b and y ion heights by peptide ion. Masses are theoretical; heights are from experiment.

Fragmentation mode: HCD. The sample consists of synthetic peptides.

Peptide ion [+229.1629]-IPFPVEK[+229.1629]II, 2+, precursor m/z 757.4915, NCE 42
343.254:100.0% b1
440.307:8.0% b2
464.307:3.0% y6^2
586.368:2.0% y8^2
587.375:10.0% b3
602.444:22.0% y3
635.402:3.0% b7^2
684.428:4.0% b4
731.486:21.0% y4
783.497:2.0% b5
830.555:7.0% y5
912.539:1.0% b6
927.608:54.0% y6
1074.676:7.0% y7
1171.729:27.0% y8

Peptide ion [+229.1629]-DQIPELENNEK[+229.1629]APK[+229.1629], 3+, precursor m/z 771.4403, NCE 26
345.197:21.0% b1
376.276:3.0% y1
451.315:22.0% y4^2
473.256:23.0% b2
473.328:33.0% y2
515.837:8.0% y5^2
544.366:13.0% y3
572.858:7.0% y6^2
586.340:53.0% b3
629.880:23.0% y7^2
683.393:1.0% b4
694.401:6.0% y8^2
750.943:19.0% y9^2
812.435:12.0% b5
815.464:1.0% y10^2
863.991:100.0% y11^2
884.978:21.0% b11^2
901.624:6.0% y4
920.496:43.0% b12^2
925.519:4.0% b6
969.023:1.0% b13^2
984.562:18.0% y13^2
1030.666:2.0% y5
1054.562:7.0% b7
1168.605:2.0% b8
1258.752:2.0% y7
1282.648:2.0% b9
1411.690:4.0% b10

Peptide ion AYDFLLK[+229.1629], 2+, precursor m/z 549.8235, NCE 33
235.108:25.0% b2
350.135:47.0% b3
376.276:64.0% y1
489.360:100.0% y2
497.203:8.0% b4
602.444:46.0% y3
610.287:3.0% b5
749.512:19.0% y4
864.539:21.0% y5

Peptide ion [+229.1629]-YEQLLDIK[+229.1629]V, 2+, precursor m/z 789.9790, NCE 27
393.234:25.0% b1
475.344:25.0% y2
522.276:25.0% b2
588.428:100.0% y3
650.335:12.5% b3
703.455:25.0% y4
731.440:87.5% b8^2
763.419:25.0% b4
816.539:25.0% y5
876.503:12.5% b5
991.530:87.5% b6
1057.682:12.5% y7
1104.614:12.5% b7
1186.724:12.5% y8

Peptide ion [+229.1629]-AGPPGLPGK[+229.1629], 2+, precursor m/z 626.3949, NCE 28
301.207:55.0% b1
358.229:53.0% b2
376.276:9.0% y1
399.258:2.0% y6^2
433.297:3.0% y2
447.784:34.0% y7^2
455.282:8.0% b3
476.295:9.0% y8^2
530.350:100.0% y3
609.356:9.0% b5
643.434:5.0% y4
700.456:4.0% y5
722.440:43.0% b6
797.508:13.0% y6
876.514:2.0% b8
894.561:19.0% y7
951.582:19.0% y8

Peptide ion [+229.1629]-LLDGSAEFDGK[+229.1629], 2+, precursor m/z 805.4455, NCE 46
343.254:100.0% b1
376.276:16.0% y1
433.297:83.0% y2
456.338:26.0% b2
548.324:11.0% y3
571.365:61.0% b3
628.387:17.0% b4
695.393:8.0% y4
715.419:21.0% b5
786.456:8.0% b6
824.435:3.0% y5
895.472:3.0% y6
915.498:6.0% b7
982.504:1.0% y7
1039.526:3.0% y8
1062.567:1.0% b8
1177.594:2.0% b9

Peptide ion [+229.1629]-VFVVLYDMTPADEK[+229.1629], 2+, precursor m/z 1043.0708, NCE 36
329.239:73.0% b1
376.276:50.0% y1
476.307:84.0% b2
505.318:84.0% y2
575.375:100.0% b3
620.345:17.0% y3
674.444:93.0% b4
691.382:6.0% y4
787.528:44.0% b5
788.435:84.0% y5
889.483:19.0% y6
950.591:11.0% b6
1020.523:22.0% y7
1065.618:32.0% b7
1135.550:17.0% y8
1196.659:10.0% b8
1297.706:6.0% b9
1298.614:18.0% y9
1411.698:10.0% y10

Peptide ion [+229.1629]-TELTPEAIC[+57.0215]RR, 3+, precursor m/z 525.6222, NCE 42
175.119:49.0% y1
246.129:3.0% y3^2
302.671:2.0% y4^2
331.220:17.0% y2
338.190:31.0% y5^2
451.237:19.0% y7^2
460.260:100.0% b2
491.251:4.0% y3
501.761:3.0% y8^2
558.303:4.0% y9^2
573.345:53.0% b3
604.335:3.0% y4
622.823:1.0% y10^2
674.392:32.0% b4
900.488:5.0% b6
901.467:6.0% y7
971.525:1.0% b7

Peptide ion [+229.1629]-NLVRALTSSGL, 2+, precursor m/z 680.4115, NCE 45
132.102:31.0% y1
189.123:38.0% y2
276.155:10.0% y3
344.213:63.0% b1
363.187:2.0% y4
392.256:6.0% b5^2
448.798:4.0% b6^2
457.297:100.0% b2
499.321:5.0% b7^2
542.837:3.0% b8^2
556.366:54.0% b3
586.353:4.0% b9^2
614.864:4.0% b10^2
712.467:7.0% b4
804.457:5.0% y8
903.526:10.0% y9
1016.610:6.0% y10

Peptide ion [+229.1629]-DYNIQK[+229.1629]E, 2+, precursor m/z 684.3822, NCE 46
345.197:100.0% b1
505.318:19.0% y2
508.260:34.0% b2
622.303:81.0% b3
633.377:11.0% y3
735.387:15.0% b4
746.461:4.0% y4
860.504:2.0% y5
863.446:8.0% b5
1023.567:2.0% y6